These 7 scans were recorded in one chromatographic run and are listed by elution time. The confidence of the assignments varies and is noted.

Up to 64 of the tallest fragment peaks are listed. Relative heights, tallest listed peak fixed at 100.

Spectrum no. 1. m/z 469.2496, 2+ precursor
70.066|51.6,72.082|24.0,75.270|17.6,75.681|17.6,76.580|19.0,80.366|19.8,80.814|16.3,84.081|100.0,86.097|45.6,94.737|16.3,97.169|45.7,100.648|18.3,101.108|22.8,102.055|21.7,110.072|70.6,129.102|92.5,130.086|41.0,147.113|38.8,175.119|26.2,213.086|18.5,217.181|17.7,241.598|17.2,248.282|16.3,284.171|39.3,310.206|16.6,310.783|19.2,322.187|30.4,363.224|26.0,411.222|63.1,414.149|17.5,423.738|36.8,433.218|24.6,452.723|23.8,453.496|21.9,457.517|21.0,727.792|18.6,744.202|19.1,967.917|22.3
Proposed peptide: no peptide assigned

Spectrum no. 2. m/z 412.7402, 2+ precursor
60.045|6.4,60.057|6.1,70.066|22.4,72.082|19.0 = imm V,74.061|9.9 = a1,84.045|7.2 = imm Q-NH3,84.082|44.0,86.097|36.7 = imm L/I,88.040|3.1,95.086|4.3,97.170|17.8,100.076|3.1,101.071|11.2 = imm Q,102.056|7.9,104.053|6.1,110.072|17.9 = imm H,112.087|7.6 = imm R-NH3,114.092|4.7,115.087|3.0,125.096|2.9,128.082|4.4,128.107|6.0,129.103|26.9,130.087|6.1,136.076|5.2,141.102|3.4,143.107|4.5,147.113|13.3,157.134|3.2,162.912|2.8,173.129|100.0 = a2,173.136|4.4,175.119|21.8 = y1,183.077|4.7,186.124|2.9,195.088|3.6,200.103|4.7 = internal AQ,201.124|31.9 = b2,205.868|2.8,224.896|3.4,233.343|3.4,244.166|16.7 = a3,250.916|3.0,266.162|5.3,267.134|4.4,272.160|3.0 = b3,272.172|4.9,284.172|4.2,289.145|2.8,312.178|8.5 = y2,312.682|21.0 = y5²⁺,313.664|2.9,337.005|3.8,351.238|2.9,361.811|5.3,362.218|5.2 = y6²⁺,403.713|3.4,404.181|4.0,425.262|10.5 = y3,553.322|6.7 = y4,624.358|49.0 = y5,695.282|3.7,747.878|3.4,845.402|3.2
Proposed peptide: TVAQLHR (0.95)
Precursor error: -0.7 ppm
Bond coverage: 6 of 6
Species: Drosophila melanogaster

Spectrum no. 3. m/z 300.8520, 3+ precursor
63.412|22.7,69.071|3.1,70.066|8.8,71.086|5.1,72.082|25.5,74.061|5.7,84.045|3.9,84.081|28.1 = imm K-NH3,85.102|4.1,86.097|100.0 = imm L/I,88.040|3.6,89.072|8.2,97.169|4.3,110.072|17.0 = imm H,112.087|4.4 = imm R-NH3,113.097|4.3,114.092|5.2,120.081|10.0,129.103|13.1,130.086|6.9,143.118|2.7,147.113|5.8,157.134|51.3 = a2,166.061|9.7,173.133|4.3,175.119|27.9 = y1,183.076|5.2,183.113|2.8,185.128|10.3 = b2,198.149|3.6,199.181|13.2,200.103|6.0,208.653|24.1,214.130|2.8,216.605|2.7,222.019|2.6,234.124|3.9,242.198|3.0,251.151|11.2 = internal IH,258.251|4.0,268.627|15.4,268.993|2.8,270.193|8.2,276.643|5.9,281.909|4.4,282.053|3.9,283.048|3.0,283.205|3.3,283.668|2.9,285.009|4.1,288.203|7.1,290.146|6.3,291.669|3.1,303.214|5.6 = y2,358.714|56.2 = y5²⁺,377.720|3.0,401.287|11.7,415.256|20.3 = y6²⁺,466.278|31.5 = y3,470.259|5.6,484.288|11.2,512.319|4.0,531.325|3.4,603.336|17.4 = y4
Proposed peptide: ALIHYKR (0.95)
Precursor error: +0.1 ppm
Bond coverage: 6 of 6
Species: Drosophila melanogaster

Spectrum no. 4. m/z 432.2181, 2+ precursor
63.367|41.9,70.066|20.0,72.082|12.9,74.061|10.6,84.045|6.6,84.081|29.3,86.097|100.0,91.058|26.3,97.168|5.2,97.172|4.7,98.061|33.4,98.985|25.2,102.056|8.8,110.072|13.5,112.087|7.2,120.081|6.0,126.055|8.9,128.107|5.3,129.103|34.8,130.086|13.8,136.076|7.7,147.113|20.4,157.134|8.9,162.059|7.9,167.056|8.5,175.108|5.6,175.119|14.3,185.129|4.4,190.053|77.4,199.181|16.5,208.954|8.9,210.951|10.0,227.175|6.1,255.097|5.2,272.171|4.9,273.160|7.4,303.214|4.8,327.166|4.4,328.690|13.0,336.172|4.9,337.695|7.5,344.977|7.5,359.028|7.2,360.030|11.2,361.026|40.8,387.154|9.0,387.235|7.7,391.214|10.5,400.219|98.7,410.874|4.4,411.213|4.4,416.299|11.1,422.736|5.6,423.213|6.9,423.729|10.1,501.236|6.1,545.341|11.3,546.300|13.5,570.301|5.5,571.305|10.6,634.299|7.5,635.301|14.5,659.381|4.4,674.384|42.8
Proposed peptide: no reliable match

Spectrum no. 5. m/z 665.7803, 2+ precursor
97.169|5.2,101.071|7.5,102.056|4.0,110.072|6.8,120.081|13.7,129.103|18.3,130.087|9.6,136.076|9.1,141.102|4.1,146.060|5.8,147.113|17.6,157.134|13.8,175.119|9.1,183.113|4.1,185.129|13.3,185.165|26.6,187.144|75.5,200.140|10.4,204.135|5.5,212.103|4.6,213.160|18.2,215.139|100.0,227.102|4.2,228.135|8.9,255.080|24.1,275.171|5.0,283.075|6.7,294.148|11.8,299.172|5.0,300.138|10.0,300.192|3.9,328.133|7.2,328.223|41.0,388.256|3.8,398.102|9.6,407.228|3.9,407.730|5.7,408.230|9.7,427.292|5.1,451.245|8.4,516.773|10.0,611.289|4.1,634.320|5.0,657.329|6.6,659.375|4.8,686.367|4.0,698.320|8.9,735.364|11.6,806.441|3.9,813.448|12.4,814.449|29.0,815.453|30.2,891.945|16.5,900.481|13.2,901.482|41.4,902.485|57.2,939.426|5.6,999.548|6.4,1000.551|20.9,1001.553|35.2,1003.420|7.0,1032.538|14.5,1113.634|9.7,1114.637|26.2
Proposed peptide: no confident match

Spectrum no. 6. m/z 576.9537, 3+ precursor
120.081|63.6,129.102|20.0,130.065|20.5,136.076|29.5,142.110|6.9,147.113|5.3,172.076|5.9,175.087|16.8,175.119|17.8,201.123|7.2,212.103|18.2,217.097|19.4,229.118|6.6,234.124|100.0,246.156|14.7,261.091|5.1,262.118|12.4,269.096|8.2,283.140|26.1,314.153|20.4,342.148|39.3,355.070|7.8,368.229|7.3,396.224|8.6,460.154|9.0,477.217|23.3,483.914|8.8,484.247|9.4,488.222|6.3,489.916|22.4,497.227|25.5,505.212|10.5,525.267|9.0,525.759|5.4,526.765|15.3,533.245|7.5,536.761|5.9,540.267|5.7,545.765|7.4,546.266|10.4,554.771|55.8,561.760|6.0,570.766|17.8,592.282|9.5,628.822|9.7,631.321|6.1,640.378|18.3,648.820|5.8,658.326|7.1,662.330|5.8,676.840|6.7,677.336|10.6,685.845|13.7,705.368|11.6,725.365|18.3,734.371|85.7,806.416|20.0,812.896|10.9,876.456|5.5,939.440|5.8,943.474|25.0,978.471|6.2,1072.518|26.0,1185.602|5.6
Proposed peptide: unassigned

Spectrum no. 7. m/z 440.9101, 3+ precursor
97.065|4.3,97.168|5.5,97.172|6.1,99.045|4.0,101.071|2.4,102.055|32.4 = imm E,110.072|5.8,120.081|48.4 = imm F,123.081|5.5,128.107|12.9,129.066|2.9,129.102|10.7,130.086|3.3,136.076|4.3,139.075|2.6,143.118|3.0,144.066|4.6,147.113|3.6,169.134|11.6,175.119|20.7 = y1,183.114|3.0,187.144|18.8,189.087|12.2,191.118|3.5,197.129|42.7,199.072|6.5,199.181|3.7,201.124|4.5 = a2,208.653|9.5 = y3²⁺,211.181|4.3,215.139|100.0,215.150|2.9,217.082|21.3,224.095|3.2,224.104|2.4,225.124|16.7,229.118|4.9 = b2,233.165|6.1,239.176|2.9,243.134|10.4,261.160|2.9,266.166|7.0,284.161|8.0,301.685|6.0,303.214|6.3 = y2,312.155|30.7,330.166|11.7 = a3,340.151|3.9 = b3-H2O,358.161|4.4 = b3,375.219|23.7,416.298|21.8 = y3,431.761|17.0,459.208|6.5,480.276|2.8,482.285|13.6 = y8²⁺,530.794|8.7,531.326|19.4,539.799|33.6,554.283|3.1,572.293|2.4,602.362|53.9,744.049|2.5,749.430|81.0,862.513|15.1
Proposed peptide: IDEVEFTALKR (0.40)

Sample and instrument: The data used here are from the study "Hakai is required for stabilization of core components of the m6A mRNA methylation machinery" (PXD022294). The sample was prepared from Drosophila melanogaster. Recorded for this sample: strain: S2R+; material: cells; genotype: control knockdown (lacZ dsRNA). Enzyme: trypsin. Mass spectrometer Q Exactive Plus, fragmentation HCD.